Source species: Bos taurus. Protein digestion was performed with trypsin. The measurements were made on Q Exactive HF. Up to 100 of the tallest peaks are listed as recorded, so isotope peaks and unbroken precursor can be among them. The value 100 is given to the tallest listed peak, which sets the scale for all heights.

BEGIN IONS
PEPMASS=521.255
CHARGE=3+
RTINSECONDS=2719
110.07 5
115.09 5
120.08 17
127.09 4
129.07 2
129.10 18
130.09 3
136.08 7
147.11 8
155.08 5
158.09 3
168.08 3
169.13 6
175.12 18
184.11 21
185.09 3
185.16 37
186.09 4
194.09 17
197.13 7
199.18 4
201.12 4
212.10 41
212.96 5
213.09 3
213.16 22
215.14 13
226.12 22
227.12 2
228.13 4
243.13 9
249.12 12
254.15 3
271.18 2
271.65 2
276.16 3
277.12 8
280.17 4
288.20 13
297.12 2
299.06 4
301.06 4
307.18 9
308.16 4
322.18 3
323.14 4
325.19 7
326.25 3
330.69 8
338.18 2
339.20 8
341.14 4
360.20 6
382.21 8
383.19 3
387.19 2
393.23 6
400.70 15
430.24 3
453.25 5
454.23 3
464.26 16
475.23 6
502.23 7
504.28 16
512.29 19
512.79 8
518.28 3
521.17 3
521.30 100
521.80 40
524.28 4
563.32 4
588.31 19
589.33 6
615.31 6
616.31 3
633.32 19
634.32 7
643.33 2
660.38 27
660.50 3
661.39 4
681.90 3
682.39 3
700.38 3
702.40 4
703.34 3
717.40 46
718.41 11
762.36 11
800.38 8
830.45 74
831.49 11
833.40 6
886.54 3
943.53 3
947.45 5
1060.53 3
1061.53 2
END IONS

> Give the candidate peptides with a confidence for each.
FEPQINAEESEIR (prob. 0.99)

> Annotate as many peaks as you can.
175.12 y1
288.20 y2
504.28 y4
633.32 y5
762.36 y6
833.40 y7
947.45 y8
1060.53 y9
643.33 y11^2+
277.12 b2
502.23 b4
615.31 b5
800.38 b7
158.09 y1-NH3
271.18 y2-NH3
308.16 y5-H2O^2+
249.12 a2
120.08 Imm-F
634.32 y5 13C
1061.53 y9 13C
Another precursor seems to contribute: VILEIDNAR (2+), giving b2 213.16, b3 326.25, y3 360.20, y4 475.23, y5 588.31